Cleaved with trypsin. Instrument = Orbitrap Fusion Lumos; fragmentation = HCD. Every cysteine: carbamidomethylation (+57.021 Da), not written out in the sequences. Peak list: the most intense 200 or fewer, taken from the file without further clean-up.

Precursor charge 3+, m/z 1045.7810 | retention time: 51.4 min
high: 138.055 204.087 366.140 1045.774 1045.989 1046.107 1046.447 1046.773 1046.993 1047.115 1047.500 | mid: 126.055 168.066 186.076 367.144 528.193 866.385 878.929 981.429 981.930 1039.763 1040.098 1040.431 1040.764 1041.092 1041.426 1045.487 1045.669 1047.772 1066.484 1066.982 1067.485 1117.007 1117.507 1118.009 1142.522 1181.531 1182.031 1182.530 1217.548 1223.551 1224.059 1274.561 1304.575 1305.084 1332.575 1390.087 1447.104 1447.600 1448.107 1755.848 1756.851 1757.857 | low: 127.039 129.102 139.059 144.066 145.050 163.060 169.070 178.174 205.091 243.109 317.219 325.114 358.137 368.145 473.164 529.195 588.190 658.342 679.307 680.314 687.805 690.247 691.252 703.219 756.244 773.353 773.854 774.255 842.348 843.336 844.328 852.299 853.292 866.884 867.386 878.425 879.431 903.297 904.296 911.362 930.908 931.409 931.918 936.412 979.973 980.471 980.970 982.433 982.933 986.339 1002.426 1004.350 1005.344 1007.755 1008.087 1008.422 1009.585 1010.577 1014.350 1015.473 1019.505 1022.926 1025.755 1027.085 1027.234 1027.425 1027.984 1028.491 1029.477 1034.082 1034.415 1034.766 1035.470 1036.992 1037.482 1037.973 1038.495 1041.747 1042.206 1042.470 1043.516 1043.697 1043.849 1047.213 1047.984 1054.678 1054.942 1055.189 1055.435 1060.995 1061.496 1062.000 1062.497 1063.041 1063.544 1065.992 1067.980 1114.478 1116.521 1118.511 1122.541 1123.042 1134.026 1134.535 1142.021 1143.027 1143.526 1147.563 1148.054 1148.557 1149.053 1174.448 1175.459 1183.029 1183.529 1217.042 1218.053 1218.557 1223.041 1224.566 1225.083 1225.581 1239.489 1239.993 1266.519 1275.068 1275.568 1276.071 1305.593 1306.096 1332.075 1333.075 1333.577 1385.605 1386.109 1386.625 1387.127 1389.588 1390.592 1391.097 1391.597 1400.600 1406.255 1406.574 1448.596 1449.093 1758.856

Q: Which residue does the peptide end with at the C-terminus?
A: Lysine, i.e. K.

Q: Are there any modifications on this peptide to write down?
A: Yes, specifically deamidation on N27.

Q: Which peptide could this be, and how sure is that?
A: GGQDDDDAETGLTEGEGEGEEEKEPEN[+0.9840]LGK, probability 0.85

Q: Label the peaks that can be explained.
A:
1046.447,parent³⁺ iso2
1046.107,parent³⁺ iso1
1045.774,parent³⁺
1046.773,parent³⁺ iso3
1040.431,parent-H2O³⁺ iso2
1040.098,parent-H2O³⁺ iso1
1117.507,y21²⁺ iso1
1117.007,y21²⁺
1040.764,parent-H2O³⁺ iso3
1039.763,parent-H2O³⁺
1447.600,y27²⁺ iso1
1066.982,y20²⁺ iso1
1182.031,y22²⁺ iso1
1118.009,y21²⁺ iso2
981.429,y18²⁺
1181.531,y22²⁺
1066.484,y20²⁺
1332.575,y25²⁺ iso1
1448.107,y27²⁺ iso2
1217.548,y23²⁺ iso1
981.930,y18²⁺ iso1
1182.530,y22²⁺ iso2
1447.104,y27²⁺
1274.561,y24²⁺
866.385,y16²⁺
1390.087,y26²⁺ iso1
1067.485,y20²⁺ iso2
1037.973,y19²⁺
1390.592,y26²⁺ iso2
1217.042,y23²⁺
982.433,y18²⁺ iso2
1218.053,y23²⁺ iso2
1275.068,y24²⁺ iso1
1389.588,y26²⁺
866.884,y16²⁺ iso1
930.908,y17²⁺
1332.075,y25²⁺
1333.075,y25²⁺ iso2
903.297,b9
1275.568,y24²⁺ iso2
1448.596,y27²⁺ iso3
1118.511,y21²⁺ iso3
680.314,y12²⁺
358.137,b4
1008.422,y28³⁺ iso2
1183.029,y22²⁺ iso3
773.353,y14²⁺
931.409,y17²⁺ iso1
1007.755,y28³⁺
703.219,b7
1008.087,y28³⁺ iso1
1333.577,y25²⁺ iso3
774.255,b8
473.164,b5
317.219,y3
588.190,b6
658.342,y6
243.109,b3
1004.350,b10
773.854,y14²⁺ iso1
867.386,y16²⁺ iso2
1067.980,y20²⁺ iso3
1174.448,b12
1218.557,y23²⁺ iso3
1391.097,y26²⁺ iso3
1276.071,y24²⁺ iso3
982.933,y18²⁺ iso3
904.296,b9 iso1
931.918,y17²⁺ iso2
756.244,b8-H2O
1239.993,b24²⁺ iso1
1175.459,b12 iso1
129.102,y1-H2O
986.339,b10-H2O
1239.489,b24²⁺